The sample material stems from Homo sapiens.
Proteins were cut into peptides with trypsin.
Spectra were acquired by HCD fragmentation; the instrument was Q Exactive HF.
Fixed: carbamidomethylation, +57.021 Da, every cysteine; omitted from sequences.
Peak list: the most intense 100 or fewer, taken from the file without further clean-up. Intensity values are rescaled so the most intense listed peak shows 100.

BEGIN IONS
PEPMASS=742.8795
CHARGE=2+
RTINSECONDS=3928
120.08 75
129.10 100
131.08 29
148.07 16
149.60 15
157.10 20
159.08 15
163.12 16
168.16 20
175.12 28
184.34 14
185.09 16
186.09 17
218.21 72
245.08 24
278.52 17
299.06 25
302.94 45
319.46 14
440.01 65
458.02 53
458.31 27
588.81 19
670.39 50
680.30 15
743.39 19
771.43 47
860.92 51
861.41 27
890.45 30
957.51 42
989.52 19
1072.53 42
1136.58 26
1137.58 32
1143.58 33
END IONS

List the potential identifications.
GVGQADWTPDLGLR (confidence 99%)

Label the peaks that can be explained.
- a2, 129.10
- b2, 157.10
- y1, 175.12
- y4, 458.31
- y6, 670.39
- y7, 771.43
- y8, 957.51
- y9, 1072.53
- y10, 1143.58

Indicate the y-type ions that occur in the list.
y1, y4, y6, y7, y8, y9 and y10.

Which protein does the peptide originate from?
182 kDa tankyrase-1-binding protein (TNKS1BP1, Q9C0C2), residues 1275 to 1288.

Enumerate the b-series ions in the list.
b2.